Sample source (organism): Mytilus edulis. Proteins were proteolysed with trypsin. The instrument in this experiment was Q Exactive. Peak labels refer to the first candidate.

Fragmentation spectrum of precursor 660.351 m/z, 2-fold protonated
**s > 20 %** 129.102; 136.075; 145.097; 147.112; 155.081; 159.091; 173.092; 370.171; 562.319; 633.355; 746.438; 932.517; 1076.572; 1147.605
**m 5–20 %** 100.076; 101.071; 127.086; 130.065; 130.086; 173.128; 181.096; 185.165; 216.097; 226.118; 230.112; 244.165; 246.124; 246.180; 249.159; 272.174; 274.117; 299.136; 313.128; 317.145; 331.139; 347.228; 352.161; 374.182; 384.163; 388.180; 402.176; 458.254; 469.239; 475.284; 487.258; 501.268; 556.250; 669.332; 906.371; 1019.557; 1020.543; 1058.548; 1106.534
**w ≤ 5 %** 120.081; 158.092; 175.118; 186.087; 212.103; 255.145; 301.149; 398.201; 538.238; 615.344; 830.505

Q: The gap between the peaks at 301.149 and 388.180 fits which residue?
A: The interval measures 87.031 and matches serine (S), residue mass 87.032.

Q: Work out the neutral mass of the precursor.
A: 1318.687 Da, i.e. (m/z − 1.00728) × 2.

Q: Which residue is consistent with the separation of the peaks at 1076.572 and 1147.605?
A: With a residue mass of 71.037, alanine (A) matches the gap of 71.033.

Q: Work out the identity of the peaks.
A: 101.07 -> Imm-Q, 129.10 -> y1-H2O, 130.09 -> y1-NH3, 145.10 -> a2, 147.11 -> y1, 155.08 -> b2-H2O, 159.09 -> Imm-W, 173.09 -> b2, 212.10 -> int(QT-H2O), 216.10 -> int(SQ), 226.12 -> b3-H2O, 230.11 -> int(QT), 246.12 -> int(SW-CO), 246.18 -> y2, 274.12 -> int(SW), 299.14 -> int(SQT-H2O), 301.15 -> b4, 313.13 -> int(GSW-H2O), 317.15 -> int(SQT), 331.14 -> int(GSW), 347.23 -> y3, 370.17 -> b5-H2O, 388.18 -> b5, 402.18 -> int(AGSW), 458.25 -> y4-NH3, 475.28 -> y4, 501.27 -> y9-H2O^2, 556.25 -> b6-H2O, 562.32 -> y5, 615.34 -> y6-H2O, 633.36 -> y6, 669.33 -> b7-H2O, 746.44 -> y7, 932.52 -> y8, 1019.56 -> y9, 1076.57 -> y10, 1147.61 -> y11

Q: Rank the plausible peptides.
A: ATAGSWIASQTVK - 99%

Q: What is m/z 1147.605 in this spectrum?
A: Ion: y11. m/z: 1147.605. Corresponds to the last 11 residues (AGSWIASQTVK), charge 1+.

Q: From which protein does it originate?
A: Proteasome subunit beta (MEDL_25257, A0A8S3RX24), residues 88 to 100.

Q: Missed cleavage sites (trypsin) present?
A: The peptide contains none.